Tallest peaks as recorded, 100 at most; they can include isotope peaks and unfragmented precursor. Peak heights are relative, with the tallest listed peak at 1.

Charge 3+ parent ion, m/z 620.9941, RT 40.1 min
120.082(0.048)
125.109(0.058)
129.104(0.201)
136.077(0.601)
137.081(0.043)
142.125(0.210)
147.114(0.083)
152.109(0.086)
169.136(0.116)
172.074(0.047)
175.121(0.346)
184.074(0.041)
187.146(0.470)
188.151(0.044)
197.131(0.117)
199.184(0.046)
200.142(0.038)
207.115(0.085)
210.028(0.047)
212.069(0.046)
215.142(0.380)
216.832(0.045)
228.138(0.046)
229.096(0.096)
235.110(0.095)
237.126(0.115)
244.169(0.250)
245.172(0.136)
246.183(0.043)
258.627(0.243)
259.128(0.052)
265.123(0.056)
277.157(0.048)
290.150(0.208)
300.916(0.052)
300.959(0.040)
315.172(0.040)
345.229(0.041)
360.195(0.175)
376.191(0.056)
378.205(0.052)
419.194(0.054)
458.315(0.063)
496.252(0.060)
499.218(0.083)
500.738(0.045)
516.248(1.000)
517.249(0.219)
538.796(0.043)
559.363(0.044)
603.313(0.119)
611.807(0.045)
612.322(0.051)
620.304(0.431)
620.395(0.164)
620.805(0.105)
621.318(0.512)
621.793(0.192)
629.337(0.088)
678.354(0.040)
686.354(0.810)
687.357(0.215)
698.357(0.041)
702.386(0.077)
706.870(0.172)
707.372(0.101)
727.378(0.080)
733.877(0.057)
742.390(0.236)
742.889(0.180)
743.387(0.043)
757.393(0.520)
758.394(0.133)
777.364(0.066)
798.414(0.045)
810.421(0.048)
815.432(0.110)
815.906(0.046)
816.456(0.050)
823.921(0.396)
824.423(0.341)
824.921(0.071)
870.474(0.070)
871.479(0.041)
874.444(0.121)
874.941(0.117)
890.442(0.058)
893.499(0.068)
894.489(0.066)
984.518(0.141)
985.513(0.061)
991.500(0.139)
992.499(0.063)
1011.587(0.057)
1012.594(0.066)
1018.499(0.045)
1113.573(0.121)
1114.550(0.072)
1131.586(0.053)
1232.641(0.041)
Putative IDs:
1. LTYAGNKENLAGLPEDR [99%]
Modifications: none
Calculated mass: 1859.9377 Da
Ion assignments: 516.248 y4+ | 686.354 y6+ | 136.077 imm Y | 757.393 y7+ | 187.146 a2+ | 823.921 y15++ | 215.142 b2+ | 175.121 y1+ | 824.423 y15++ 13C | 258.627 y4++ | 742.390 y14++ | 517.249 y4+ 13C | 687.357 y6+ 13C | 290.150 y2+ | 742.889 y14++ 13C | 360.195 b3-H2O+ | 706.870 y13++ | 984.518 y9+ | 991.500 b9+ | 758.394 y7+ 13C | 1113.573 y10+ | 874.444 y16++ | 197.131 b2-H2O+ | 874.941 y16++ 13C | 237.126 TY-CO internal | 707.372 y13++ 13C | 235.110 YA internal | 629.337 y5+ | 207.115 YA-CO internal | 499.218 y4-NH3+ | 824.921 y15++ 13C2 | 870.474 y8+ | 992.499 b9+ 13C | 985.513 y9+ 13C | 496.252 b9++ | 733.877 y14-NH3++ | 265.123 TY internal | 419.194 y3+ | 259.128 y4++ 13C | 378.205 b3+ | 612.322 y11-H2O++ | 172.074 GN internal | 228.138 NL internal | 188.151 a2+ 13C | 137.081 imm Y 13C | 743.387 y14++ 13C2 | 871.479 y8+ 13C | 698.357 y13-NH3++ | 1232.641 b12+ | 678.354 y12++ | 315.172 y5++ | 200.142 NL-CO internal

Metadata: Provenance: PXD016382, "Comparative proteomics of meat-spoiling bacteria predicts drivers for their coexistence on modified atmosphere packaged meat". Sample details: material: bacterial cells; medium: meat simulation medium; time: exponential growth phase. Protein digestion was performed with trypsin. Spectra were recorded on Q Exactive HF-X using HCD fragmentation.